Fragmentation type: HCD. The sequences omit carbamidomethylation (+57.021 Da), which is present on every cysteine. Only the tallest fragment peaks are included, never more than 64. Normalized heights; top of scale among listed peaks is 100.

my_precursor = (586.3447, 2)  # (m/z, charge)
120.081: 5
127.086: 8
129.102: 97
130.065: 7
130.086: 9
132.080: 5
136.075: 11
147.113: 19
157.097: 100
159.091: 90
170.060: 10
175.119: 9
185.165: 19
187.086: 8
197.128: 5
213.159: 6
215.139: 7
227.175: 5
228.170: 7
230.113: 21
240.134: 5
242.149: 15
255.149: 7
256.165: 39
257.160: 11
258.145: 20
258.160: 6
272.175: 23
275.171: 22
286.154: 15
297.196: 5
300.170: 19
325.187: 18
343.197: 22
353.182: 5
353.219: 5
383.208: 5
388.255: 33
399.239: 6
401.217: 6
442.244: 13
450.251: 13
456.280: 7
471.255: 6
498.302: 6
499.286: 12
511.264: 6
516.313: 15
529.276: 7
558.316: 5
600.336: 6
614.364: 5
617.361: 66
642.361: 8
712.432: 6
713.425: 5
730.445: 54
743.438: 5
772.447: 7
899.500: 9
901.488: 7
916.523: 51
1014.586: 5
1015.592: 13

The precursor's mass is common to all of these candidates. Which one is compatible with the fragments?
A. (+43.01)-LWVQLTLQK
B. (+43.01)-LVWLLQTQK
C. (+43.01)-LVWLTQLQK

Option: C; peptide: (+43.01)-LVWLTQLQK. Matching b and y ions: 7 for A, 9 for B and 11 for C.

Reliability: 99%
What each peak is: y(1) +K at 147.113; y(2) +Q at 275.171; y(3) +L at 388.255; y(4) +Q at 516.313; y(5) +T at 617.361; y(6) +L at 730.445; y(7) +W at 916.523; y(8) +V at 1015.592; b(1) +(+43.01)-L at 157.097; b(2) +V at 256.165; b(3) +W at 442.244; y(1)-NH3 at 130.086; y(2)-H2O at 257.160; y(2)-NH3 at 258.145; y(4)-H2O at 498.302; y(4)-NH3 at 499.286; y(5)-NH3 at 600.336; y(6)-H2O at 712.432; y(7)-NH3 at 899.500; y(7)-NH3++ at 450.251; a(1) at 129.102; a(2) at 228.170; internal LT-H2O at 197.128; internal LT at 215.139; internal TQ at 230.113; internal QL at 242.149; internal VW-CO at 258.160; internal WL-CO at 272.175; internal VW at 286.154; internal WL at 300.170; internal LTQ-H2O at 325.187; internal LTQ at 343.197; internal WLT-H2O at 383.208; internal VWL at 399.239; internal WLT at 401.217; internal LTQL at 456.280; internal TQLQ at 471.255; internal WLTQ at 529.276; imm(W) at 159.091